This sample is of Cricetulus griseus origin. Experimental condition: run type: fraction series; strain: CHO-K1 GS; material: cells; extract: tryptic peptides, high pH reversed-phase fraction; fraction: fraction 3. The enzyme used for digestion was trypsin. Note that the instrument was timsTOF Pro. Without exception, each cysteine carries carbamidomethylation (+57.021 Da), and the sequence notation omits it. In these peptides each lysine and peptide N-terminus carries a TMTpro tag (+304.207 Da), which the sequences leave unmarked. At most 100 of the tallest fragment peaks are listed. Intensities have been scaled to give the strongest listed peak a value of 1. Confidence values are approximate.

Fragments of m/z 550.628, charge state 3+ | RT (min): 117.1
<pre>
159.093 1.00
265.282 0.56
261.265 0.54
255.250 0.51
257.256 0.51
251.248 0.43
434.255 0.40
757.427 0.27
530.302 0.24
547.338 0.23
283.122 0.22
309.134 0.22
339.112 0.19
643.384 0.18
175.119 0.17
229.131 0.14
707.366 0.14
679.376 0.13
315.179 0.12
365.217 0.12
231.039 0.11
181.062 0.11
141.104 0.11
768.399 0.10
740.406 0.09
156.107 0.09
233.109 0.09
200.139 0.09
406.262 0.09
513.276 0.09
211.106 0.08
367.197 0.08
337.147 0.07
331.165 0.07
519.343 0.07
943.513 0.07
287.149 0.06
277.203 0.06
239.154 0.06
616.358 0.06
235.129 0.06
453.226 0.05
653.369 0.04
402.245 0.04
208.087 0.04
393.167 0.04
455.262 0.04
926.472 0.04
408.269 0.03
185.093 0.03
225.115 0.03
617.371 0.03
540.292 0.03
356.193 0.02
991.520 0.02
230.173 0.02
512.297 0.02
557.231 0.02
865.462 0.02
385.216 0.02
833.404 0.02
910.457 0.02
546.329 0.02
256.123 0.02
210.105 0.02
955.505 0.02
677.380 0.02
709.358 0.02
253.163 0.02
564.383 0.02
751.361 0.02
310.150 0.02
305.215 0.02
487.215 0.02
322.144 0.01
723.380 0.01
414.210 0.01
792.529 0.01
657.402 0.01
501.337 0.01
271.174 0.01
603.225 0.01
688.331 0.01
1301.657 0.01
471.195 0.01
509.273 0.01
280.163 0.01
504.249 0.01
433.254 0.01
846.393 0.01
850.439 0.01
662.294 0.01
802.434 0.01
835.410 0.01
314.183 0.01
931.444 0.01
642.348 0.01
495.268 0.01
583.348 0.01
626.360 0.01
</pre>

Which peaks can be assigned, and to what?
175.119: y1, 402.245: y3, 530.302: y4, 643.384: y5, 757.427: y6, 943.513: y7, 434.255: b1, 547.338: b2, 707.366: b3, 271.174: y2-NH3, 385.216: y3-NH3, 513.276: y4-NH3, 626.360: y5-NH3, 740.406: y6-NH3, 926.472: y7-NH3, 406.262: a1, 519.343: a2, 679.376: a3, 356.193: internal NLQ, 414.210: internal WNL, 159.093: imm(W), 305.215: tag ion

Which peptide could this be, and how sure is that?
  EICWNLQNIR (0.99)

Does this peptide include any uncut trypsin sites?
Missed sites: 0.

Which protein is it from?
Serrate RNA effector molecule homolog (Srrt, A0A8C2QCB9), residues 478 to 487; the same sequence is also encoded elsewhere (other genes: 1).